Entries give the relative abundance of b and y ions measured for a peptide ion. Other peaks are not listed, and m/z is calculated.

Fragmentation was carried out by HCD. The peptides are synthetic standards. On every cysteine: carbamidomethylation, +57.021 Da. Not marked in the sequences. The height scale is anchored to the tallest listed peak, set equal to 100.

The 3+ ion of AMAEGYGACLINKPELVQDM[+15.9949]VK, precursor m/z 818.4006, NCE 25
147.1128(4) = y1
203.0849(85) = b2
246.1812(2) = y2
274.1220(48) = b3
393.2166(5) = y3
403.1646(26) = b4
424.7310(1) = y7^2
460.1860(11) = b5
508.2436(5) = y4
537.7786(8) = y9^2
601.8261(7) = y10^2
623.2494(14) = b6
636.3021(9) = y5
658.8476(17) = y11^2
680.2708(3) = b7
715.3896(15) = y12^2
735.3705(10) = y6
771.9316(10) = y13^2
848.4546(4) = y7
851.9470(25) = y14^2
887.4655(20) = y15^2
911.3386(2) = b9
915.9763(100) = y16^2
977.4972(4) = y8
997.5079(31) = y17^2
1026.0187(93) = y18^2
1074.5499(27) = y9
1090.5399(37) = y19^2
1126.0585(71) = y20^2
1137.5067(3) = b11
1191.5787(2) = y21^2
1202.6449(3) = y10
1251.5497(2) = b12
1316.6879(5) = y11
1429.7720(2) = y12

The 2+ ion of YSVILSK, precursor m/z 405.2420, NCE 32
147.1128(22) = y1
230.6601(1) = y4^2
234.1448(100) = y2
251.1026(26) = b2
280.1943(1) = y5^2
347.2289(85) = y3
350.1711(3) = b3
460.3130(46) = y4
463.2551(1) = b4
559.3813(37) = y5
646.4134(67) = y6

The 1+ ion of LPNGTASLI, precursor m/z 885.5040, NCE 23
325.1870(9) = b3
483.2562(17) = b5
554.2933(25) = b6
561.3243(5) = y6
641.3253(29) = b7
675.3672(9) = y7
754.4094(100) = b8
772.4199(20) = y8

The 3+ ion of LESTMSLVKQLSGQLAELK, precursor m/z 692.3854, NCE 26
147.1128(2) = y1
243.1339(35) = b2
260.1969(5) = y2
330.1660(4) = b3
389.2395(2) = y3
431.2137(1) = b4
460.2766(3) = y4
543.8113(1) = y10^2
559.2997(3) = b10^2
562.2542(1) = b5
573.3607(2) = y5
607.8588(6) = y11^2
615.8417(1) = b11^2
657.3930(5) = y12^2
659.3578(1) = b12^2
701.4192(1) = y6
713.9351(4) = y13^2
751.8978(1) = b14^2
757.4510(20) = y14^2
758.4407(13) = y7
822.9713(14) = y15^2
845.4727(19) = y8
861.4387(2) = b8
873.4951(13) = y16^2
908.4797(7) = b17^2
917.0112(100) = y17^2
958.5568(5) = y9
981.5325(20) = y18^2
989.5336(2) = b9
1086.6154(4) = y10
1117.5922(2) = b10
1214.7103(2) = y11

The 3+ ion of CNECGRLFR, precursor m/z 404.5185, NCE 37
175.1190(100) = y1
275.0808(7) = b2
296.1899(7) = y4^2
322.1874(37) = y2
324.7007(58) = y5^2
404.7160(36) = y6^2
435.2714(44) = y3
469.2373(29) = y7^2
526.2587(30) = y8^2

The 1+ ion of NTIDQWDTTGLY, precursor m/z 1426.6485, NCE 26
216.0979(9) = b2
329.1819(15) = b3
444.2089(24) = b4
453.2344(4) = y4
572.2675(59) = b5
669.3090(7) = y6
758.3468(100) = b6
855.3883(87) = y7
873.3737(83) = b7
974.4214(65) = b8
983.4469(19) = y8
1075.4691(55) = b9
1098.4739(11) = y9
1132.4906(67) = b10
1211.5579(10) = y10
1245.5746(94) = b11

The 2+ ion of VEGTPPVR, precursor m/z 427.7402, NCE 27
175.1190(3) = y1
229.1183(43) = b2
234.6501(9) = y4^2
274.1874(1) = y2
285.1739(1) = y5^2
286.1397(6) = b3
313.6847(1) = y6^2
371.2401(6) = y3
387.1874(5) = b4
468.2929(58) = y4
569.3406(4) = y5
626.3621(100) = y6
755.4046(23) = y7

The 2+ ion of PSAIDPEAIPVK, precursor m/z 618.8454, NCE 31
147.1128(15) = y1
185.0921(33) = b2
246.1812(4) = y2
256.1292(51) = b3
343.2340(100) = y3
369.2133(19) = b4
377.2289(4) = y7^2
434.7424(2) = y8^2
456.3181(7) = y4
484.2402(47) = b5
527.3552(6) = y5
570.3190(1) = y11^2
581.2930(1) = b6
656.3978(2) = y6
753.4505(70) = y7
781.3727(12) = b8
868.4775(35) = y8
894.4567(12) = b9
981.5615(16) = y9
991.5095(1) = b10
1052.5986(21) = y10
1090.5779(1) = b11
1139.6306(25) = y11

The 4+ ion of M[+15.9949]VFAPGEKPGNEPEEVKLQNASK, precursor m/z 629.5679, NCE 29
147.1128(4) = y1
234.1448(3) = y2
247.1111(24) = b2
305.1819(1) = y3
394.1795(17) = b3
394.7349(3) = y7^2
419.2249(2) = y4
444.2691(6) = y8^2
465.2166(5) = b4
508.7904(2) = y9^2
547.2811(12) = y15^3
547.2834(12) = y5
573.3117(1) = y10^2
589.9794(2) = y16^3
619.2908(1) = b6
619.3013(1) = b17^3
621.8381(14) = y11^2
652.0007(4) = y18^3
660.3675(9) = y6
684.3516(100) = y19^3
686.3594(1) = y12^2
708.0307(27) = y20^3
743.3808(1) = y13^2
748.3334(2) = b7
757.0535(30) = y21^3
761.3755(1) = b21^3
771.8915(4) = y14^2
788.4625(6) = y7
790.0763(3) = y22^3
820.4179(32) = y15^2
884.4654(3) = y16^2
887.5309(2) = y8
948.9867(1) = y17^2
977.4974(3) = y18^2
1016.5735(1) = y9
1026.0238(12) = y19^2
1061.5424(2) = y20^2
1242.6688(4) = y11